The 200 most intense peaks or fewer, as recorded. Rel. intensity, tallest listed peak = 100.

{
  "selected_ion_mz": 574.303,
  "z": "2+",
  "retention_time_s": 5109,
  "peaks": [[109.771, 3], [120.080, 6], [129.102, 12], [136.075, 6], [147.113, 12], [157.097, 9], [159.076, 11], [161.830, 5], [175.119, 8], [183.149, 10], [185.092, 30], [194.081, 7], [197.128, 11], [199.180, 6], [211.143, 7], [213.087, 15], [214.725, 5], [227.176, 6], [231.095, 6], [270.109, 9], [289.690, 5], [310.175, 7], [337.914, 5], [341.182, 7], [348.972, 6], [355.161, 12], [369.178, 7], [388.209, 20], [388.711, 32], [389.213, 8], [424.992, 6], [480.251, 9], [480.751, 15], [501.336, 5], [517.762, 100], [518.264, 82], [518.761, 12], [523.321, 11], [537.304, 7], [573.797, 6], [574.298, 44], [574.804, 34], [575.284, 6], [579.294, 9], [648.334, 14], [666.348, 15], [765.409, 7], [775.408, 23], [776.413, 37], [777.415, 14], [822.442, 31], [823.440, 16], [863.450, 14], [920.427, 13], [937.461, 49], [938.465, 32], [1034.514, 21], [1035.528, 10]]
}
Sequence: LPDGVT(fo)INYK
Confidence in the match: probable
Chemical formula: C52H82N12O17 | Theoretical neutral mass: 1146.5921 Da | Intensity explained: 56% | Cleavages seen: 8 of 9 | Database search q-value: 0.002 | Protein match: Integrin beta-1 (Itgb1, P09055) | Organism: Mus musculus
Peak assignments: 129.102 y1-H2O; 136.075 imm(Y); 147.113 y1; 157.097 int(GV); 183.149 a2; 185.092 int(PD-CO); 211.143 b2; 213.087 int(PD); 270.109 int(PDG); 310.175 y2; 369.178 int(PDGV); 517.762 y9++; 518.264 y9++ isotope; 518.761 y9++ 2nd isotope; 537.304 y4; 648.334 y5-H2O; 666.348 y5; 765.409 y6; 822.442 y7; 823.440 y7 isotope; 920.427 y8-NH3; 937.461 y8; 938.465 y8 isotope; 1034.514 y9

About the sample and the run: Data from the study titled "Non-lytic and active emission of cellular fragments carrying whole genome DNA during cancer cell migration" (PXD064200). Organism: Mus musculus. The protein sample was treated with trypsin for digestion. Spectra were acquired on Orbitrap Fusion.